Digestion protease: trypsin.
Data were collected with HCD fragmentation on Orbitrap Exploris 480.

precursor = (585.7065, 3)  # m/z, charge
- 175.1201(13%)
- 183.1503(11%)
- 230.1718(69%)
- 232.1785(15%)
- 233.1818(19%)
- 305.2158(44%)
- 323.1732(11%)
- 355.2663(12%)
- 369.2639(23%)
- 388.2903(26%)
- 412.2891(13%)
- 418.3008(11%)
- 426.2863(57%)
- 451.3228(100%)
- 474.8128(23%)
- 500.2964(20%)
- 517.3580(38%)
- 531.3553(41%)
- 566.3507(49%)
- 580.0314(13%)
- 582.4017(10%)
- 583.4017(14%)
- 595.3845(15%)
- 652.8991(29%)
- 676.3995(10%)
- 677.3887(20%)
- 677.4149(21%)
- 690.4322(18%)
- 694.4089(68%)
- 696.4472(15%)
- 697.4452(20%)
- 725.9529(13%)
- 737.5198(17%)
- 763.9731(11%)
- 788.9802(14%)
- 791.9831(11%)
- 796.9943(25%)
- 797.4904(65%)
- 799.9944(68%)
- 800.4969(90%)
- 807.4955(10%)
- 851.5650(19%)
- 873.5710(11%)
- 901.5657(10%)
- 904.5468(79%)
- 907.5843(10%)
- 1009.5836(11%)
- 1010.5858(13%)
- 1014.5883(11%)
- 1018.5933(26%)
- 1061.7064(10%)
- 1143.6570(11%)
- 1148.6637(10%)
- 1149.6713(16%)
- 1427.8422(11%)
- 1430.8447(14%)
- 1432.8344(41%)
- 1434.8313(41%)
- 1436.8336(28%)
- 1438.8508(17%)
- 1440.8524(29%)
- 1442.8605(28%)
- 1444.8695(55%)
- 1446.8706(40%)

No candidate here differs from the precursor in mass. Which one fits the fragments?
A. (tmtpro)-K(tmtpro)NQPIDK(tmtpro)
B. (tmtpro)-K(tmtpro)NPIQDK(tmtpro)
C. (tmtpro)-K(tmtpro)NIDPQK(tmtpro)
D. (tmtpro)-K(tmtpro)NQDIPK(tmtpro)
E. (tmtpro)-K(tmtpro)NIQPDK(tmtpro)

Candidate B. Matched b and y ion counts: 10 for A, 15 for B, 8 for C, 8 for D and 10 for E.

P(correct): 99%
Assignments:
| m/z | ion |
|---|---|
| 305.2158 | tag ion |
| 369.2639 | b1^2+ |
| 426.2863 | b2^2+ |
| 451.3228 | y1 |
| 474.8128 | b3^2+ |
| 531.3553 | b4^2+ |
| 566.3507 | y2 |
| 580.0314 | precursor-NH3^3+ |
| 595.3845 | b5^2+ |
| 652.8991 | b6^2+ |
| 676.3995 | y3-H2O |
| 677.3887 | y3-NH3 |
| 694.4089 | y3 |
| 737.5198 | b1 |
| 807.4955 | y4 |
| 851.5650 | b2 |
| 904.5468 | y5 |
| 1018.5933 | y6 |
| 1061.7064 | b4 |